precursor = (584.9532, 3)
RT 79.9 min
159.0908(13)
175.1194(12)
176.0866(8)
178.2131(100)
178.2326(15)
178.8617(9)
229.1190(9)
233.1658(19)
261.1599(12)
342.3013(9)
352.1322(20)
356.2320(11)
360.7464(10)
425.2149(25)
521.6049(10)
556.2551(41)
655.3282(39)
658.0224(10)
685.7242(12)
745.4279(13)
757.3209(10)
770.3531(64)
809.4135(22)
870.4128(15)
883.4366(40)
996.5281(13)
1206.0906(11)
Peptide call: MGYYK[GG]ILDVMYSR
Probability: 99%
Other candidates: nothing close
Modified residues: a diglycine remnant of ubiquitin on K5 | Molecular formula: C79H121N19O22S2 | Share of listed intensity explained: 50% | Bonds covered: 8 of 12 | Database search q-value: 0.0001 | Protein: DNA-dependent protein kinase catalytic subunit (PRKDC, P78527) | Protein positions: 1871-1883 | Organism: Homo sapiens | Observed mass: 1751.838 Da | Residues whose order the peaks leave open: M1-Y3, Y4-K5, Y11-S12
Peak annotations: y(6) at 770.3531, y(4) at 556.2551, y(7) at 883.4366, y(5) at 655.3282, y(3) at 425.2149, b(3) at 352.1322, b(6) at 870.4128, y(8) at 996.5281, y(1) at 175.1194, int. K[GG]I at 356.2320, int. LD at 229.1190

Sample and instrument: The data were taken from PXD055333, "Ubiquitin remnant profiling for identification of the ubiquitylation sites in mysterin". The sample originates from Homo sapiens. Conditions of this sample: strain: HEK293T; material: cells; genotype: mysterin RING finger and RZ finger mutant (H4014N/H4509A) overexpression; extract: K-ε-GG ubiquitin remnant peptide enrichment. The protein sample was treated with trypsin for digestion. Measured on Orbitrap Fusion Lumos (HCD).